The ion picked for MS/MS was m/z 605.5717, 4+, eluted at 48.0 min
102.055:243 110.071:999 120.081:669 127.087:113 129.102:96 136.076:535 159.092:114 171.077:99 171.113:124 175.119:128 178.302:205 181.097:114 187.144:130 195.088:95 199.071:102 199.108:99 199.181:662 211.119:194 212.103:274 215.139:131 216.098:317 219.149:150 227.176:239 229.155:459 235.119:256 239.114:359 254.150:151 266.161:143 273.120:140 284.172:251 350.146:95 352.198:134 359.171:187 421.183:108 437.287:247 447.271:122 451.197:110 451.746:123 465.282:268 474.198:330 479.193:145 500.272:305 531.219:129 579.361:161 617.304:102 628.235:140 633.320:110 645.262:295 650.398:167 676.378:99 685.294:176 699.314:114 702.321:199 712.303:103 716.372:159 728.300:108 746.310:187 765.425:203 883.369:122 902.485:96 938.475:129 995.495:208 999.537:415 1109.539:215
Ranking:
#1 EGYFVEPTIITGLPHDAPVVHK, 0.90
Elemental formula: C113H171N27O32
Error: -0.3 ppm
Matched intensity: 38%
Bond coverage: 6 of 21
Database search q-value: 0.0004
Observed mass: 2418.258 Da
Labelled peaks:
102.055 243 a1
110.071 999 immonium H
120.081 669 immonium F
127.087 113 ?
129.102 96 y1-18
136.076 535 immonium Y
159.092 114 ?
171.077 99 ?
171.113 124 ?
175.119 128 ?
178.302 205 ?
181.097 114 ?
187.144 130 ?
195.088 95 ?
199.071 102 ?
199.108 99 ?
199.181 662 ?
211.119 194 ?
212.103 274 ?
215.139 131 ?
216.098 317 ?
219.149 150 ?
227.176 239 ?
229.155 459 ?
235.119 256 ?
239.114 359 ?
254.150 151 ?
266.161 143 y2-18
273.120 140 ?
284.172 251 y2
350.146 95 internal PHD
352.198 134 ?
359.171 187 ?
421.183 108 internal PHDA
437.287 247 ?
447.271 122 ?
451.197 110 ?
451.746 123 y8^2+
465.282 268 y4-17
474.198 330 ?
479.193 145 b4-18
500.272 305 y9^2+
531.219 129 ?
579.361 161 y5
617.304 102 internal PHDAPV
628.235 140 ?
633.320 110 ?
645.262 295 ?
650.398 167 y6
676.378 99 ?
685.294 176 ?
699.314 114 ?
702.321 199 ?
712.303 103 ?
716.372 159 ?
728.300 108 ?
746.310 187 ?
765.425 203 y7
883.369 122 ?
902.485 96 y8
938.475 129 ?
995.495 208 ?
999.537 415 y9
1109.539 215 ?

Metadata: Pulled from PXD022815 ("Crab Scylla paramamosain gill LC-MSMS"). Sample: Scylla paramamosain. Gill proteins extracted with 8 M urea and sonication, cleaned up, separated by SDS-PAGE in five fractions, in-gel trypsin digestion, fractions pooled; C18 nanoLC with 194 min gradient on Orbitrap Fusion Lumos, DDA HCD; MaxQuant LFQ. The protease used was trypsin. The spectra come from Orbitrap Fusion Lumos, and fragmentation was by HCD.